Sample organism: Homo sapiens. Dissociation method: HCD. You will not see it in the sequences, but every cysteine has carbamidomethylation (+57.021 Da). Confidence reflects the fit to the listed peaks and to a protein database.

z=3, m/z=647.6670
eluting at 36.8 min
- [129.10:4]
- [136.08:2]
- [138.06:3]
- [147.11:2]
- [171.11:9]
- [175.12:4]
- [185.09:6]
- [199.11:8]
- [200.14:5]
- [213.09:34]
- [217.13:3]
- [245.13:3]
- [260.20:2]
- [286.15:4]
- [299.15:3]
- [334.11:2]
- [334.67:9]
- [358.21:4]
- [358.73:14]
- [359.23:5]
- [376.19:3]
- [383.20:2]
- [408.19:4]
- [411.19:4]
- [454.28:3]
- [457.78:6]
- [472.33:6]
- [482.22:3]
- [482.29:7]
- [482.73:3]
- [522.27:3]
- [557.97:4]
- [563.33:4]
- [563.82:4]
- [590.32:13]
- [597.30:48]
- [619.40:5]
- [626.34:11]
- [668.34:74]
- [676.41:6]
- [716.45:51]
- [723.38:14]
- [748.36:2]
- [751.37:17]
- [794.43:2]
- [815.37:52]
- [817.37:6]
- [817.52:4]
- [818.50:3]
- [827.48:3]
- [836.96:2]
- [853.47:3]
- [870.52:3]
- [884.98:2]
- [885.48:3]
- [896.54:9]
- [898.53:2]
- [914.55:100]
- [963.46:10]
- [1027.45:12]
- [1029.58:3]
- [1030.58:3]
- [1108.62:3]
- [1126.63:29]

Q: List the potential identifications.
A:
  REPVDAM(+15.99)PDPTPFLLAR, 99%

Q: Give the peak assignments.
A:
- 171.11: int(PT-CO)
- 175.12: y1
- 185.09: int(PD-CO)
- 199.11: int(PT)
- 213.09: int(PD)
- 217.13: int(PF-CO)
- 245.13: int(PF)
- 286.15: b2
- 299.15: b5(2+)
- 334.11: int(DAM(+15.99))
- 334.67: b6(2+)
- 358.21: int(PFL)
- 358.73: y6(2+)
- 408.19: b7(2+)
- 411.19: int(PDPT)
- 457.78: y8(2+)
- 472.33: y4
- 563.82: y10(2+)
- 597.30: b5
- 619.40: y5
- 626.34: prec-CH4SO(3+)
- 668.34: b6
- 716.45: y6
- 751.37: b7-CH4SO
- 815.37: b7
- 896.54: y8-H2O
- 914.55: y8
- 963.46: b9-CH4SO
- 1027.45: b9
- 1029.58: y9
- 1030.58: y9+i
- 1108.62: y10-H2O
- 1126.63: y10

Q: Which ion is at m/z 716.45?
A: Identity of m/z 716.45: y6 - the last 6 residues (PFLLAR), charge 1+.

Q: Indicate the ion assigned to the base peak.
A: Ion y8 is the peak at m/z 914.55: the last 8 residues (PTPFLLAR), charge 1+.

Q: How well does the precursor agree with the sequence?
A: The m/z calculates to 647.6681, so the error is -1.8 ppm.

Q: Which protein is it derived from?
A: Coiled-coil domain-containing protein 92 (CCDC92, Q53HC0), residues 234 to 250.